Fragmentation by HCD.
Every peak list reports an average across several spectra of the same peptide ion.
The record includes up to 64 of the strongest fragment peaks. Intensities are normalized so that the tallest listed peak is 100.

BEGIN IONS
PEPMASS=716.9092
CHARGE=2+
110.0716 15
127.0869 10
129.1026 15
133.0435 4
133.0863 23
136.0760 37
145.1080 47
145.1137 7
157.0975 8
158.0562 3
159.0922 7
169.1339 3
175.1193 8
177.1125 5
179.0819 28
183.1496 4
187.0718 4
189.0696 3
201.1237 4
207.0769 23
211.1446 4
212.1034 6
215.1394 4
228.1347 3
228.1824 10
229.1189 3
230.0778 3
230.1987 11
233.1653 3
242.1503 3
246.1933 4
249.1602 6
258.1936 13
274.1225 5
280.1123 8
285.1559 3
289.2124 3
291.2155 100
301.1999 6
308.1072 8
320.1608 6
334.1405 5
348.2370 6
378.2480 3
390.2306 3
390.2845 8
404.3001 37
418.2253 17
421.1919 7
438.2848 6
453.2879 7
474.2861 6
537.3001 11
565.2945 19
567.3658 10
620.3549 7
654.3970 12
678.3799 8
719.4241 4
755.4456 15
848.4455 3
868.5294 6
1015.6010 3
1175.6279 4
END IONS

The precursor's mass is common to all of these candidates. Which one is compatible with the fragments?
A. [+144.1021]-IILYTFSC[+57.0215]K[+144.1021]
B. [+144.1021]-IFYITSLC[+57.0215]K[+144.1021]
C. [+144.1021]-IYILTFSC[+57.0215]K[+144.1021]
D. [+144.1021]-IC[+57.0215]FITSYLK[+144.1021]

(D)

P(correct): 99%
Interpreted peaks: 291.2155 y1, 404.3001 y2, 567.3658 y3, 654.3970 y4, 755.4456 y5, 868.5294 y6, 1015.6010 y7, 1175.6279 y8, 258.1936 b1, 418.2253 b2, 565.2945 b3, 678.3799 b4, 848.4455 b6-H2O, 230.1987 a1, 390.2306 a2, 537.3001 a3, 215.1394 internal IT, 280.1123 internal C[+57.0215]F-CO, 308.1072 internal C[+57.0215]F, 421.1919 internal C[+57.0215]FI, 133.0435 immonium C(cam), 136.0760 immonium Y, 145.1080 intact tag